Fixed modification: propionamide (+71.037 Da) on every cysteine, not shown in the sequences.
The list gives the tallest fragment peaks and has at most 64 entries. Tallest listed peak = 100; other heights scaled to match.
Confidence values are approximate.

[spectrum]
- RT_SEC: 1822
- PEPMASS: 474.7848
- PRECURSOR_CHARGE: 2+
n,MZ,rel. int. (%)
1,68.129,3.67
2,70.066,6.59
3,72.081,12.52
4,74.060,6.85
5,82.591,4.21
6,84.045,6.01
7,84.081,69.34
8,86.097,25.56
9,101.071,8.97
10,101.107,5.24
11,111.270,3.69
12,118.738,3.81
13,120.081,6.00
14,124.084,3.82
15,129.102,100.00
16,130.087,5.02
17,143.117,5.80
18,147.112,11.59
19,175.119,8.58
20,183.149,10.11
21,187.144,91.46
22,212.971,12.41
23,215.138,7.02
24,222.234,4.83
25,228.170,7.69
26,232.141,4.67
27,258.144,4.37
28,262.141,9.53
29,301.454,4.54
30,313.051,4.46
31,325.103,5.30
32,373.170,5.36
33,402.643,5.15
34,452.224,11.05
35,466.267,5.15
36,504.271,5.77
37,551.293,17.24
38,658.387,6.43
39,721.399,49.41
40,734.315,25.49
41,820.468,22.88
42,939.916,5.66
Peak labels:
- y1 +R, 175.119
- y2 +G, 232.141
- y4 +GY, 452.224
- y5 +V, 551.293
- y7 +GI, 721.399
- y8 +V, 820.468
- b2 +KV, 228.170
- a1, 101.107
- p-NH3(2+), 466.267
- immonium V, 72.081
- immonium K-NH3, 84.081
- immonium L/I, 86.097
Rank 1: KVGIVGYGR (confidence 0.99)
Modifications: none
Share of listed intensity explained: 38%
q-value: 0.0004
Precursor neutral mass: 947.555 Da

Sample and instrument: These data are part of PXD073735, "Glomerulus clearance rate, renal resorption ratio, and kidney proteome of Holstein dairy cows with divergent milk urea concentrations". The biological material was derived from Bos taurus. The sample: strain: German Holstein; material: kidney cortex and medulla; medium: total mixed ration, 15% crude protein. Protein digestion was performed with trypsin. Which instrument? Q Exactive HF.